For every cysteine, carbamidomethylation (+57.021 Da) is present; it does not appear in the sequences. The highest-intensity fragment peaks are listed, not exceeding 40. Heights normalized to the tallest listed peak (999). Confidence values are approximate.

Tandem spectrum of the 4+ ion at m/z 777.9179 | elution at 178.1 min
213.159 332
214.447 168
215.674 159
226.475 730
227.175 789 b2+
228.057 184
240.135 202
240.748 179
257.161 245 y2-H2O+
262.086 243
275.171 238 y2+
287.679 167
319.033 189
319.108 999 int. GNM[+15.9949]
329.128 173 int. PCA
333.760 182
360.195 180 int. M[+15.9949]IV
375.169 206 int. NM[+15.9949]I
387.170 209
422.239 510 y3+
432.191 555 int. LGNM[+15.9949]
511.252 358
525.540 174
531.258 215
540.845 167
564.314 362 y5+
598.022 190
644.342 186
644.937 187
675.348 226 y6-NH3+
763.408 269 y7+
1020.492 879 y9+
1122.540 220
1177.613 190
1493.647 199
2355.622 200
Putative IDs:
  LLGNM[+15.9949]IVIVLGHHLGKEFTPCAQAAFQK	tentative
Observed mass: 3107.642 Da

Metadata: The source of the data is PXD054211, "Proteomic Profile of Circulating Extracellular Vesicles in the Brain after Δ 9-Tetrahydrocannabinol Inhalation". Sample origin: Rattus norvegicus. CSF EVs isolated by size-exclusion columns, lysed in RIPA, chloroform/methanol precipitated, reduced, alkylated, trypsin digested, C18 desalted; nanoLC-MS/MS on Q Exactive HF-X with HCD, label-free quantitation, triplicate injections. The sample: strain: Wistar; material: cerebrospinal fluid extracellular vesicles; extract: size-exclusion EV isolation, RIPA lysis, tryptic digest. Enzyme: trypsin. Note that the instrument was Q Exactive HF-X.